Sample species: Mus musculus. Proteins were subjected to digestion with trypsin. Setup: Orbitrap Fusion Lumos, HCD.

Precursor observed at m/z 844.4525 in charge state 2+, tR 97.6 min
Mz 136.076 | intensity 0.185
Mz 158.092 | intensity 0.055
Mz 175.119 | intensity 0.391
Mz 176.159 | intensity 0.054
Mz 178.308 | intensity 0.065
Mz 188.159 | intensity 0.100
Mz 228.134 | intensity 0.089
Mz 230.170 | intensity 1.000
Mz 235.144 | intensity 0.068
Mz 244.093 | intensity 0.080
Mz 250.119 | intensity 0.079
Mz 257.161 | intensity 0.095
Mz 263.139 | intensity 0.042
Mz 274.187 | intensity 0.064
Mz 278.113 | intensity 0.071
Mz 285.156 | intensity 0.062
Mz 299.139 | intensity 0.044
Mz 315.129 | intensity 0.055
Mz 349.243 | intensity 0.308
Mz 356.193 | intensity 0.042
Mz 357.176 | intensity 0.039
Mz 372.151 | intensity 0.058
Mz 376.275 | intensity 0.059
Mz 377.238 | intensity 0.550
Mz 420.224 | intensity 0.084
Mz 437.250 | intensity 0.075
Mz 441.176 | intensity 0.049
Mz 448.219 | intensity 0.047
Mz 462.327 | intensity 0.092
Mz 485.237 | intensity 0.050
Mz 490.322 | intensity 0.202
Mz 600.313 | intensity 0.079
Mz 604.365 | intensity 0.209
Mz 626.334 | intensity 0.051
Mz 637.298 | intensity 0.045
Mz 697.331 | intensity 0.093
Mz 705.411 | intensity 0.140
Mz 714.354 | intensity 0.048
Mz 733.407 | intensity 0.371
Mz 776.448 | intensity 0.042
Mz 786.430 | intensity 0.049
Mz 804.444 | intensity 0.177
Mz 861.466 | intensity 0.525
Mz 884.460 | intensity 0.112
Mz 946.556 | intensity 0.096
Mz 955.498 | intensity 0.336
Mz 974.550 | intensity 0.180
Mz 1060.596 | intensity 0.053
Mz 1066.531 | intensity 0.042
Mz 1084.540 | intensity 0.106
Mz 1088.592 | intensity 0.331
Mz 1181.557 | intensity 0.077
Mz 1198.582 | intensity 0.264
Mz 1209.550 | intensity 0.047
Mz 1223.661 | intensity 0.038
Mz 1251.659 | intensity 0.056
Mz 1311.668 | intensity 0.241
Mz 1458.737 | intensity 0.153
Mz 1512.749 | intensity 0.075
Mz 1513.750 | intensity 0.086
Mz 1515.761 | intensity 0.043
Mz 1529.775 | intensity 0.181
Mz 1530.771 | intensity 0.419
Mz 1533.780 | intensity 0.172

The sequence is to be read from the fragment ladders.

With a charge of 2+, the precursor at m/z 844.4525 amounts to 1686.890 Da as a neutral molecule.

We read the y series from the C-terminus, starting from water plus a proton (19.018):
y1 175.119: +156.101 = R
y2 274.187: +99.068 = V
y3 437.250: +163.063 = Y
y4 600.313: +163.063 = Y
y5 714.354: +114.041 = N
y7 884.460: +170.106 = a mass that would fit A + V, or G + L/I
y8 955.498: +71.038 = A
y9 1084.540: +129.042 = E
y10 1198.582: +114.042 = N
y11 1311.668: +113.086 = L/I
Delta (MH+ - last y): 376.23 = F with the terminal +229.16

b series, read from the N-terminus, beginning at a proton (1.007):
b1 377.238: +376.231 = F with the terminal +229.16
b2 490.322: +113.084 = L/I
b3 604.365: +114.043 = N
b4 733.407: +129.042 = E
b5 804.444: +71.037 = A
b6 861.466: +57.022 = G
b7 974.550: +113.084 = L/I
b8 1088.592: +114.042 = N
b9 1251.659: +163.067 = Y
Remaining mass between the last b ion and MH+ - H2O: 418.23 = a stretch that the mass alone does not identify

The peptide assignment is [+229.1629]-FINEAGLNYYVR, for which the calculated mass is 1686.893 Da. Telling L from I takes more than these masses.

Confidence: near certain, 99%
Ions assigned:
- immonium Y, 136.076
- y1-NH3+, 158.092
- y1+, 175.119
- int IN, 228.134
- whole tag, 230.170
- int YV-CO, 235.144
- int NE, 244.093
- int NY-CO, 250.119
- y2-NH3+, 257.161
- int YV, 263.139
- y2+, 274.187
- int NY, 278.113
- int GLN, 285.156
- int NEA, 315.129
- a1+, 349.243
- int AGLN, 356.193
- int INE, 357.176
- int NEAG, 372.151
- b1+, 377.238
- y3-NH3+, 420.224
- y3+, 437.250
- int NYY, 441.176
- int GLNY, 448.219
- a2+, 462.327
- b2+, 490.322
- y4+, 600.313
- b3+, 604.365
- y5-NH3+, 697.331
- a4+, 705.411
- y5+, 714.354
- b4+, 733.407
- a5+, 776.448
- b5-H2O+, 786.430
- b5+, 804.444
- b6+, 861.466
- y7+, 884.460
- a7+, 946.556
- y8+, 955.498
- b7+, 974.550
- a8+, 1060.596
- y9-H2O+, 1066.531
- y9+, 1084.540
- b8+, 1088.592
- y10-NH3+, 1181.557
- y10+, 1198.582
- a9+, 1223.661
- b9+, 1251.659
- y11+, 1311.668